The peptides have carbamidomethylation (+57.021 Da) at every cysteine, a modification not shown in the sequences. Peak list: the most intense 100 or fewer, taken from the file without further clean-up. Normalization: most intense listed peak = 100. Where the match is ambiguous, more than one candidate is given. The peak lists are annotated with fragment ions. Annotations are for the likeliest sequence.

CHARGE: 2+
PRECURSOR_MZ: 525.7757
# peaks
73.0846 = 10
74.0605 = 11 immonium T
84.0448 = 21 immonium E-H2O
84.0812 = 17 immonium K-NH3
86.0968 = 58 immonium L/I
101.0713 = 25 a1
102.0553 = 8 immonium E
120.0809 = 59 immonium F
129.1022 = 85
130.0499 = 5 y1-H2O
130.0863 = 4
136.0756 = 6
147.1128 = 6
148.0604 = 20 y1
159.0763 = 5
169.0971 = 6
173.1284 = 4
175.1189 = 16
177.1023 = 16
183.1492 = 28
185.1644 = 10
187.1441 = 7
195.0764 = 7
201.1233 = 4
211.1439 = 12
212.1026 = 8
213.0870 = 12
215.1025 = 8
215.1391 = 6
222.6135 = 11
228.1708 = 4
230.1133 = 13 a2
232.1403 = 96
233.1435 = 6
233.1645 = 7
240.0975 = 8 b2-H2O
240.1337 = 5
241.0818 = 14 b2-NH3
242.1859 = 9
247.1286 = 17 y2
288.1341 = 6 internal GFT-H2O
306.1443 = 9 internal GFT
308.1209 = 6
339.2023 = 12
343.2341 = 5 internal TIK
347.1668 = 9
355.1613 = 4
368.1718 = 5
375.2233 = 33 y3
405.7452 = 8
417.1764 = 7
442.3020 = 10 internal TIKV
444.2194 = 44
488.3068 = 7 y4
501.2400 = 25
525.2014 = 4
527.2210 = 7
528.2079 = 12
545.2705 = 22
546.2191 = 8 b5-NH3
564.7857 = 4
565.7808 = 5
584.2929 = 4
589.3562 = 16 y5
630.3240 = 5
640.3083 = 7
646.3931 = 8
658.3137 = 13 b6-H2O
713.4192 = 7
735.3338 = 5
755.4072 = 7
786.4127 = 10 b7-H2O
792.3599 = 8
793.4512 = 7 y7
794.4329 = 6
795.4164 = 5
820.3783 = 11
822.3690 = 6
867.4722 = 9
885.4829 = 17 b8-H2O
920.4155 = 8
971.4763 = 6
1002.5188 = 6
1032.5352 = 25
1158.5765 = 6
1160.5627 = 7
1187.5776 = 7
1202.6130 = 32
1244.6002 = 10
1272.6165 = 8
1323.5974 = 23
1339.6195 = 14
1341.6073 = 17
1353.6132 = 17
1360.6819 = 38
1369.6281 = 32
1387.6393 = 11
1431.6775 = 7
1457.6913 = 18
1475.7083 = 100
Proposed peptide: QEGFTIKVE
Match confidence: 99%
Modifications: none
Formula: C47H75N11O16
Monoisotopic mass: 1049.5393 Da
Matched intensity: 28%
Cleavages seen: 6 of 8
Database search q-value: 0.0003
Taxon: Candidatus Nitrosocaldus
Residues whose order the peaks leave open: Q1-E2, G3-F4

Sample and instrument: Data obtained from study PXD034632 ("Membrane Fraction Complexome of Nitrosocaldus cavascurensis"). Organism of origin: Candidatus Nitrosocaldus cavascurensis. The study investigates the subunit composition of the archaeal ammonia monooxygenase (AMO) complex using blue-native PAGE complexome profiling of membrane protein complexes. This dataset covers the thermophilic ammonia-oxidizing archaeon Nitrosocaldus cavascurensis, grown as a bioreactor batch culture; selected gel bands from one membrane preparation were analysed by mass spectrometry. Proteins were digested with trypsin. The instrument was Q Exactive HF. The peak lists were processed by MaxQuant, which moves fragments of known charge to their 1+ m/z.